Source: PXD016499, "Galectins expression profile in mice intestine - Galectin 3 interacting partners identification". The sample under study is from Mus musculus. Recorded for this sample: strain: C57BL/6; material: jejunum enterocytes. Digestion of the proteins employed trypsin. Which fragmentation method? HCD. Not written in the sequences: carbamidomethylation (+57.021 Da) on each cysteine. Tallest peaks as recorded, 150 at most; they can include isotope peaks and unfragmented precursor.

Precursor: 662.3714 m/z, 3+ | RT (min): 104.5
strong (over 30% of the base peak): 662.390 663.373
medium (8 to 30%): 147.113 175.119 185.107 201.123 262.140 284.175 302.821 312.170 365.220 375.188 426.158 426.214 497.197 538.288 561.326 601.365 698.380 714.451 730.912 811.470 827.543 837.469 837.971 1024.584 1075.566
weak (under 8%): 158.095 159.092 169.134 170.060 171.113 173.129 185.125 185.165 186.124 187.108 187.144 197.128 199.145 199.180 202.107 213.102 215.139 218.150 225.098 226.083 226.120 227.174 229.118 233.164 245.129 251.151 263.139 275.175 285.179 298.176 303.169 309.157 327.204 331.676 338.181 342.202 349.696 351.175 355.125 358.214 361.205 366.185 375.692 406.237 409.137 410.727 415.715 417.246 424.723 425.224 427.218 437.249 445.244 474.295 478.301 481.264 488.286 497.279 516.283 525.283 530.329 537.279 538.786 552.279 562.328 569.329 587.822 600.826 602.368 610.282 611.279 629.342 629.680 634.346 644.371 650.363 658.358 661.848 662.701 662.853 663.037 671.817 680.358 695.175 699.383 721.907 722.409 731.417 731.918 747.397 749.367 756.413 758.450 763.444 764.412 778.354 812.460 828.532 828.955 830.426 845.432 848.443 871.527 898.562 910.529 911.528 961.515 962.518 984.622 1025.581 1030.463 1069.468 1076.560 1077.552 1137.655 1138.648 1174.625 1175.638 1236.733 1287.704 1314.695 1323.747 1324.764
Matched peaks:
- 147.113: y1 +K
- 262.140: y2 +D
- 361.205: y3 +V
- 474.295: y4 +L
- 561.326: y5 +S
- 698.380: y6 +H
- 349.696: y6^2+
- 811.470: y7 +L
- 406.237: y7^2+
- 910.529: y8 +V
- 1024.584: y9 +N
- 1137.655: y10 +L
- 569.329: y10^2+
- 1236.733: y11 +V
- 1323.747: y12 +S
- 730.912: y13^2+ +H
- 837.469: y15^2+ +NV
- 312.170: b2 +[Delta:H(2)C(2)]-VW
- 426.214: b3 +N
- 525.283: b4 +V
- 331.676: b5^2+ +H
- 749.367: b6 +S
- 375.188: b6^2+
- 848.443: b7 +V
- 424.723: b7^2+
- 961.515: b8 +L
- 481.264: b8^2+
- 1075.566: b9 +N
- 538.288: b9^2+
- 1174.625: b10 +V
- 587.822: b10^2+
- 1287.704: b11 +L
- 644.371: b11^2+
- 756.413: b13^2+ +HS
- 721.907: y13-18^2+
- 722.409: y13-17^2+
- 828.955: y15-17^2+
- 366.185: b6-18^2+
- 830.426: b7-18
- 415.715: b7-18^2+
- 747.397: b13-18^2+
- 284.175: a2
- 173.129: SL-28 internal
- 187.108: SV internal
- 201.123: SL internal
- 225.098: HS internal
- 251.151: LH internal
- 327.204: VLN internal
- 338.181: LHS internal
- 351.175: NVH internal
- 437.249: HSVL internal
- 159.092: W immonium
- 285.179: a2 13C
- 375.692: b6^2+ 13C
- 425.224: b7^2+ 13C
- 427.218: b3 13C
- 538.786: b9^2+ 13C
- 562.328: y5 13C
- 699.383: y6 13C
- 731.417: y13^2+ 13C
- 731.918: y13^2+ 13C2
- 837.971: y15^2+ 13C
- 911.528: y8 13C
- 962.518: b8 13C
- 1025.581: y9 13C
- 1138.648: y10 13C
- 1175.638: b10 13C
Proposed peptides:
1. [Delta:H(2)C(2)]-VWNVHSVLNVLHSLVDK (leaning)
Precursor neutral mass: 1984.092 Da